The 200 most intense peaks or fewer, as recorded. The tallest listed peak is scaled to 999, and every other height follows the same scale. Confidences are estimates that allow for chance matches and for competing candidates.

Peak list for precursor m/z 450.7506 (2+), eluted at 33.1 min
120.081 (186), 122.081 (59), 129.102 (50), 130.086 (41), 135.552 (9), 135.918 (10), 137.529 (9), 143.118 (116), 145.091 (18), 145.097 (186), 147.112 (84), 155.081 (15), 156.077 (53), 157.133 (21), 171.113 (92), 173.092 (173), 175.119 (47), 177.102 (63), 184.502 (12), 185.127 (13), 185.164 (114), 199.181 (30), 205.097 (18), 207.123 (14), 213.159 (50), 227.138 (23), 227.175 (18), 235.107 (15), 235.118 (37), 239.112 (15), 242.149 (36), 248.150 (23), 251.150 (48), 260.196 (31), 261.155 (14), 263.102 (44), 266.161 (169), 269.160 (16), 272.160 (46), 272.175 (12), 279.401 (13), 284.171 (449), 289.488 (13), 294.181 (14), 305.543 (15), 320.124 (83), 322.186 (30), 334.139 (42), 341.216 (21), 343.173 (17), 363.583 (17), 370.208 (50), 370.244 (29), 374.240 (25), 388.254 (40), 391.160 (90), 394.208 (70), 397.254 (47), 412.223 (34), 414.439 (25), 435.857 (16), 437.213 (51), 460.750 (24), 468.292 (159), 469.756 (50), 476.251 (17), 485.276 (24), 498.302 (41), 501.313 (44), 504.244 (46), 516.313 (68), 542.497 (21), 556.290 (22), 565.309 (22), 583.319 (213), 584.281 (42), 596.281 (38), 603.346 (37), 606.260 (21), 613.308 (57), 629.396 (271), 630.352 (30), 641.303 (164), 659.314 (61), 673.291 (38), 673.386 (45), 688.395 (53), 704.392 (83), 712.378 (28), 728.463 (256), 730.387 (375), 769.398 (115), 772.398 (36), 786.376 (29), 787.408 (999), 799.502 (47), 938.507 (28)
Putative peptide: IGFDAIHK [firm, 99%]
Calculated monoisotopic mass: 899.4865 Da
Mass error: +0.2 ppm
Explained intensity: 56%
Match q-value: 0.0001
Neutral mass: 899.487 Da
Order taken from the database: none
Ions assigned: immonium F = 120.081, y1-H2O = 129.102, y1-NH3 = 130.086, a2 = 143.118, y1 = 147.112, int. AI-CO = 157.133, b2 = 171.113, int. GF-CO = 177.102, int. AI = 185.127, int. GF = 205.097, int. FD-CO = 235.107, int. IH = 251.150, int. FD = 263.102, y2-H2O = 266.161, y2 = 284.171, int. GFD = 320.124, int. AIH = 322.186, int. FDA = 334.139, int. GFDA = 391.160, y7++ = 394.208, y3 = 397.254, int. DAIH = 437.213, y4 = 468.292, a5 = 476.251, b5 = 504.244, y5-H2O = 565.309, y5 = 583.319, y6-H2O = 712.378, y6 = 730.387, y7-H2O = 769.398, y7 = 787.408
Probably co-isolated: TAVLQQLK (2+, m/z 450.78): b2 = 173.092, y2 = 260.196, b3 = 272.160, y3 = 388.254, y4 = 516.313, y5 = 629.396, y6 = 728.463, y7 = 799.502

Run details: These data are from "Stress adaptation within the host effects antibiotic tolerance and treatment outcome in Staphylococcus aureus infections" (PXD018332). Organism of origin: Staphylococcus aureus. Proteins were proteolysed with trypsin. Spectrometer: Q Exactive.